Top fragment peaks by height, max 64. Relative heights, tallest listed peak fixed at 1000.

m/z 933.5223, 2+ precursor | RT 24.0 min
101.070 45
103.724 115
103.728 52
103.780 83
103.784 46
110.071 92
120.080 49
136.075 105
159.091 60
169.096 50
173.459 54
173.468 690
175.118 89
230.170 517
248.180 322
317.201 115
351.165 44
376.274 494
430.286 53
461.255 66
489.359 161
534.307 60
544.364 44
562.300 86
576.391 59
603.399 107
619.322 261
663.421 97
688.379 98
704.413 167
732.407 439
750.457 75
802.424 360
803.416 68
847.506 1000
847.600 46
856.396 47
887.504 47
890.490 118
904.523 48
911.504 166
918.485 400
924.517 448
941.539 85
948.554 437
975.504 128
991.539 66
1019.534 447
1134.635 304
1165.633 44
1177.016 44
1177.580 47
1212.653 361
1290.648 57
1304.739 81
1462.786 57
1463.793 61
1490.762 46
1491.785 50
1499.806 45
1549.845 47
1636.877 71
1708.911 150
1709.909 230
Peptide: (+229.16)-SSGTGLWTPSSSLK(+229.16) (high)
Chemical formula: C77[13C]8H138N18[15N]2O26 | Monoisotopic mass: 1865.0300 Da | Mass error: +0.0 ppm | Intensity explained: 59% | Bond coverage: 12 of 13 | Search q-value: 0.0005 | Residues whose order the peaks leave open: S2-G3
Matched peaks: y1 = 376.274, y2 = 489.359, y3 = 576.391, y4 = 663.421, y5 = 750.457, y6 = 847.506, y7 = 948.554, y8 = 1134.635, y10 = 1304.739, y13 = 1549.845, b1 = 317.201, b3 = 461.255, b4 = 562.300, b5 = 619.322, b6 = 732.407, b7 = 918.485, b8 = 1019.534, b11 = 1290.648, b13 = 1490.762, a4 = 534.307, a6 = 704.413, a7 = 890.490, a8 = 991.539, precursor-H2O++ = 924.517, imm(W) = 159.091, tag ion = 230.170

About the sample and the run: In terms of species, the sample is from Thermochaetoides thermophila. Sample details: strain: CGMCC 3.17990; material: mycelium; medium: CCM medium; time: 3 days growth; temperature: 30, 50 and 55 °C mixed in one TMT set; fraction: 5. Proteins were cut into peptides with trypsin. The spectra come from Q Exactive Plus, and fragmentation was by HCD.